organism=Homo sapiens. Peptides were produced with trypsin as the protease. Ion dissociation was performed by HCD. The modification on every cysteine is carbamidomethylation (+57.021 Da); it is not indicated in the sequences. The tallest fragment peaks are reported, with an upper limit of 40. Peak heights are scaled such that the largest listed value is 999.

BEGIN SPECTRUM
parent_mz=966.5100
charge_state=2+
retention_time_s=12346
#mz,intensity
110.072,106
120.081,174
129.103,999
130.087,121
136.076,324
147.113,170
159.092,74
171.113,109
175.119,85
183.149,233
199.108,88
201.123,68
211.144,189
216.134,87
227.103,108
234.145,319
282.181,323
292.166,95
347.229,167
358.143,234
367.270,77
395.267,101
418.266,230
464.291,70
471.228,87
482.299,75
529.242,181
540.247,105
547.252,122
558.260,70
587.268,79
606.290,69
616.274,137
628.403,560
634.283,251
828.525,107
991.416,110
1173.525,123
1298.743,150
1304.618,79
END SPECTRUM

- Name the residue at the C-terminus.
  That is lysine (K).

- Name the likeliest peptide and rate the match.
  [-17.0265]-QSYKGSPMEISLPIALSK 99%

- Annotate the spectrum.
  129.103: y1-H2O, 130.087: y1-NH3, 136.076: Imm-Y, 147.113: y1, 183.149: internal LP-CO, 201.123: internal IS, 211.144: internal LP, 216.134: y2-H2O, 234.145: y2, 282.181: internal PIA, 292.166: internal YK, 347.229: y3, 358.143: internal PME, 395.267: internal LPIA, 418.266: y4, 471.228: internal PMEI, 482.299: internal PIALS, 529.242: b5-H2O, 547.252: b5, 558.260: internal PMEIS, 587.268: b11-H2O²⁺, 606.290: a6, 616.274: b6-H2O, 628.403: y6, 634.283: b6, 828.525: y8, 991.416: b9, 1173.525: b11-H2O, 1298.743: y12, 1304.618: b12

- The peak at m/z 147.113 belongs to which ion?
  The annotation at m/z 147.113 is y1, which stands for the last residue (K), charge 1+.